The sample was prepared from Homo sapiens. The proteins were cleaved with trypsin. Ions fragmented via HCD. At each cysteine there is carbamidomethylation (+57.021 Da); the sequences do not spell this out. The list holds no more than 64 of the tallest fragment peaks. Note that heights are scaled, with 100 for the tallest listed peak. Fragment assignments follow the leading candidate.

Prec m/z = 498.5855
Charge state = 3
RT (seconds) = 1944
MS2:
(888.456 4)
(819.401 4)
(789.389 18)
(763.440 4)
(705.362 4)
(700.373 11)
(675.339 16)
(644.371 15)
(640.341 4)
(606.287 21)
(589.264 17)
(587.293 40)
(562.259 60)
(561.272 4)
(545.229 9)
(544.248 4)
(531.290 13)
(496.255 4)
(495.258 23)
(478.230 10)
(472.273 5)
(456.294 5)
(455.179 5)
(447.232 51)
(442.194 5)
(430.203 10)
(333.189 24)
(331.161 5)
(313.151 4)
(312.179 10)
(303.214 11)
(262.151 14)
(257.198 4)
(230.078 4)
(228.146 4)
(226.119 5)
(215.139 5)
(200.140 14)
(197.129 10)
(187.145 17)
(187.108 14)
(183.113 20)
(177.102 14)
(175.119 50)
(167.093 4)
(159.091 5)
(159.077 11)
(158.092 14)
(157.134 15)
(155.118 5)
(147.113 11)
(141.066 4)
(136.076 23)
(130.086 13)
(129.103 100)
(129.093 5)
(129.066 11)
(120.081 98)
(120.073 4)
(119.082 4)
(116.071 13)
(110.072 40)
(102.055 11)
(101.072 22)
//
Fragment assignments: y(1) 175.119; y(2) 262.151; y(3) 333.189; y(4) 447.232; y(5) 562.259; y(6) 675.339; y(7) 789.389; y(8) 888.456; b(3) 331.161; b(4) 478.230; b(5) 606.287; b(6) 705.362; b(7) 819.401; y(1)-NH3 158.092; y(4)-NH3 430.203; y(5)-H2O 544.248; y(5)-NH3 545.229; b(3)-H2O 313.151; b(5)-NH3 589.264; internal AS-H2O 141.066; internal AS 159.077; internal N[Deamidated]N 230.078; imm(Q) 101.072; imm(F) 120.081
Best candidate: KSDFQVNLN[Deamidated]NASR (secure)
Chemical formula: C62H100N20O23
Theoretical neutral mass: 1492.7270 Da
Error: +5.1 ppm
Protein match: Catenin delta-1 (CTNND1, O60716)
Organism: Homo sapiens
Order not shown by the fragments: K1-D3